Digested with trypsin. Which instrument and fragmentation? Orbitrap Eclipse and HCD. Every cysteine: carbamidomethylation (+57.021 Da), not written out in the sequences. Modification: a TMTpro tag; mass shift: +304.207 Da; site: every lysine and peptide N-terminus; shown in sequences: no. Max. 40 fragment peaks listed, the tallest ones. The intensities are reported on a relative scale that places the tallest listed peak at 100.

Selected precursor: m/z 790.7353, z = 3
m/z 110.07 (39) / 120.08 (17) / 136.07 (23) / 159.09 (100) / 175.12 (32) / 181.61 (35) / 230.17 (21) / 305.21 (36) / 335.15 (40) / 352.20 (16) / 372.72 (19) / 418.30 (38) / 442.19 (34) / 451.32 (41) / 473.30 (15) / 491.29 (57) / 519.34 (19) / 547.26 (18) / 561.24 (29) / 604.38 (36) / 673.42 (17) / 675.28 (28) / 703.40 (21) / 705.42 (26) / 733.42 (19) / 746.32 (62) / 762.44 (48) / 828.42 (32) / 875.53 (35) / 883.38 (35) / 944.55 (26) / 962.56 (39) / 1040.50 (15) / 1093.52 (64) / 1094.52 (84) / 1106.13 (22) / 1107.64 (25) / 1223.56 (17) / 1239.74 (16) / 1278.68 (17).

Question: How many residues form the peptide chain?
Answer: 17 residues.

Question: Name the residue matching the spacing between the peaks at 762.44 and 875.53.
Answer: The step is 113.09; leucine or isoleucine (L/I) has residue mass 113.08 and matches it.

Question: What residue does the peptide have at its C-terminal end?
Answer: Arginine, symbol R.

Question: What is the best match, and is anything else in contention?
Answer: WITGLSWEPLHANPECR
Posterior probability: 99%

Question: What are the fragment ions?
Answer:
ion	m/z
imm(H)	110.07
imm(W)	159.09
y1	175.12
cleaved tag	305.21
y2	335.15
y7²⁺	442.19
b1	491.29
y9²⁺	547.26
y4	561.24
b2	604.38
y5	675.28
b3	705.42
y6	746.32
b4	762.44
b5	875.53
y7	883.38
b6-H2O	944.55
b6	962.56
y9	1093.52
y9 13C	1094.52

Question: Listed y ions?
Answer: y1, y2, y4, y5, y6, y7 and y9.

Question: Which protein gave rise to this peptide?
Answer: Notchless protein homolog 1 (NLE1, Q9NVX2), residues 201 to 217.

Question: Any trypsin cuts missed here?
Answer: No, none.

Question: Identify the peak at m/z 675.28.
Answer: Ion y5 is the peak at m/z 675.28: the last 5 residues (NPECR), charge 1+.